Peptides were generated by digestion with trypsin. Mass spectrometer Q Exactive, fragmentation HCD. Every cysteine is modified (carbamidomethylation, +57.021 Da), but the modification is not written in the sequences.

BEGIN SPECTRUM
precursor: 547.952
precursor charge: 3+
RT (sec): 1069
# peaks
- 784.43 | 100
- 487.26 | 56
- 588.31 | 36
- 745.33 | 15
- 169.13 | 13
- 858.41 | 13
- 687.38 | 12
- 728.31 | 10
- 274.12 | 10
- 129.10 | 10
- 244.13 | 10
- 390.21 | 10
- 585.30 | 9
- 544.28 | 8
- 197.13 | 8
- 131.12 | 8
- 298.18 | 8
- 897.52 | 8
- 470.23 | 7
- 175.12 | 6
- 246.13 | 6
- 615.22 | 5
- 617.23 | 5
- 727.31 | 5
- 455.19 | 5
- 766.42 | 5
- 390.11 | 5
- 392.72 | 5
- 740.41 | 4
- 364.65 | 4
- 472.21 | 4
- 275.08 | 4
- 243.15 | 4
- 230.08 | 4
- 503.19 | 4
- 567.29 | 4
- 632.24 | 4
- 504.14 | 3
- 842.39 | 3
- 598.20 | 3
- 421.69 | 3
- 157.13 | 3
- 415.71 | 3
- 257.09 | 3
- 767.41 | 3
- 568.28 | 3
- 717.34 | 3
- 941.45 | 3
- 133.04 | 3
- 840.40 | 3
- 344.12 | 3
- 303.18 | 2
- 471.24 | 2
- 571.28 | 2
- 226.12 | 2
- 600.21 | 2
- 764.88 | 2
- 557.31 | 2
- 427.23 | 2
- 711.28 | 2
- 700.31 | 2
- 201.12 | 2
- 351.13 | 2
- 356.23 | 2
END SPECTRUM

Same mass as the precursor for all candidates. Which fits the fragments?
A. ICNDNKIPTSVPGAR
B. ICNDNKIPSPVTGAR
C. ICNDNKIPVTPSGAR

C
Count the b and y ions that match: 12 for A, 12 for B and 16 for C.

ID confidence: very high, 99%
Fragment assignments:
ion	m/z
imm(C(cam))	133.04
int. PV-CO	169.13
y1	175.12
int. PV	197.13
int. VT	201.12
int. ND	230.08
int. NK	243.15
y5²⁺	244.13
a2	246.13
b2	274.12
int. CN	275.08
int. PVT	298.18
y3	303.18
int. NDN	344.12
int. NKI	356.23
b6-NH3²⁺	364.65
int. CND	390.11
y4	390.21
y8²⁺	392.72
y5-NH3	470.23
int. NDNK	472.21
y5	487.26
b4	503.19
y6-NH3	571.28
y6	588.31
b5-NH3	600.21
b5	617.23
y7	687.38
a6	717.34
b6-NH3	728.31
b6	745.33
y14²⁺	764.88
y8-H2O	766.42
y8-NH3	767.41
y8	784.43
b7-H2O	840.40
b7	858.41
y9	897.52